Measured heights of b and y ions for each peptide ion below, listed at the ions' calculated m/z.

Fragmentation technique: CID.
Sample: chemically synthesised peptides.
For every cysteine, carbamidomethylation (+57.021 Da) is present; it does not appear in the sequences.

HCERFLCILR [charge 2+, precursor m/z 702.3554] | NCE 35
288.203 | 24 y2
298.097 | 22 b2
337.705 | 2 y5 2+
365.658 | 4 b5 2+
401.287 | 14 y3
411.239 | 6 y6 2+
422.200 | 4 b6 2+
427.139 | 100 b3
489.289 | 40 y7 2+
502.215 | 54 b7 2+
553.811 | 32 y8 2+
558.758 | 44 b8 2+
561.318 | 18 y4
583.241 | 8 b4
615.300 | 32 b9 2+
633.826 | 12 y9 2+
674.402 | 30 y5
730.309 | 4 b5
821.470 | 32 y6
843.393 | 10 b6
977.571 | 14 y7
1003.424 | 4 b7
1106.614 | 8 y8
1116.508 | 14 b8
1229.592 | 48 b9

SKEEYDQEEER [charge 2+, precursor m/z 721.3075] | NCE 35
216.134 | 13 b2
304.162 | 22 y2
319.145 | 2 b5 2+
345.177 | 26 b3
345.656 | 2 y5 2+
403.170 | 5 y6 2+
433.204 | 21 y3
474.219 | 12 b4
484.701 | 2 y7 2+
505.209 | 2 b8 2+
562.247 | 17 y4
634.252 | 4 b10 2+
637.283 | 24 b5
677.792 | 19 y10 2+
690.305 | 76 y5
752.310 | 68 b6
805.332 | 61 y6
880.368 | 7 b7
968.396 | 63 y7
1009.411 | 9 b8
1097.438 | 73 y8
1138.453 | 22 b9
1226.481 | 100 y9
1267.496 | 9 b10

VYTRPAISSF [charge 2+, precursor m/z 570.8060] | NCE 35
166.086 | 8 y1
253.118 | 19 y2
263.139 | 12 b2
340.150 | 24 y3
344.692 | 3 b6 2+
364.187 | 3 b3
401.235 | 3 b7 2+
439.740 | 1 y8 2+
444.751 | 7 b8 2+
453.234 | 5 y4
488.267 | 56 b9 2+
520.288 | 26 b4
521.272 | 13 y9 2+
524.271 | 2 y5
617.341 | 1 b5
621.324 | 22 y6
688.378 | 8 b6
777.425 | 21 y7
801.462 | 100 b7
878.473 | 44 y8
888.494 | 32 b8
975.526 | 21 b9
1041.536 | 2 y9

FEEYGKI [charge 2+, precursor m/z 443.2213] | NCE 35
132.102 | 4 y1
260.197 | 3 y2
277.118 | 58 b2
317.218 | 11 y3
369.687 | 2 y6 2+
377.674 | 11 b6 2+
406.161 | 15 b3
480.282 | 24 y4
569.224 | 6 b4
609.324 | 100 y5
626.246 | 3 b5
738.367 | 9 y6
754.341 | 15 b6

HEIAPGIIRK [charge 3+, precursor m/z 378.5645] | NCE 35
147.113 | 5 y1
190.600 | 2 b3 2+
208.653 | 9 y3 2+
226.119 | 2 b4 2+
265.195 | 14 y4 2+
267.109 | 18 b2
274.645 | 5 b5 2+
293.705 | 4 y5 2+
303.214 | 12 y2
342.232 | 100 y6 2+
359.698 | 3 b7 2+
416.298 | 59 y3
434.292 | 23 y8 2+
451.230 | 62 b4
494.290 | 23 b9 2+
498.814 | 27 y9 2+
529.382 | 14 y4
586.404 | 31 y5
605.304 | 39 b6
683.456 | 11 y6
718.388 | 5 b7

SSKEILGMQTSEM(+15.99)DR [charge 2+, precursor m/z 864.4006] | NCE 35
303.166 | 2 b3
432.209 | 7 b4
437.181 | 4 y3
507.205 | 2 y8 2+
535.716 | 2 y9 2+
545.293 | 14 b5
566.224 | 4 y4
581.792 | 1 b11 2+
648.800 | 2 y11 2+
653.256 | 7 y5
658.377 | 17 b6
715.398 | 7 b7
719.831 | 2 b13 2+
754.304 | 14 y6
777.369 | 13 y13 2+
820.885 | 20 y14 2+
846.439 | 100 b8
882.362 | 10 y7
974.498 | 6 b9
1013.403 | 10 y8
1070.424 | 63 y9
1075.545 | 6 b10
1162.577 | 3 b11
1183.508 | 34 y10
1291.620 | 2 b12
1296.592 | 13 y11
1425.635 | 13 y12
1553.682 | 6 b14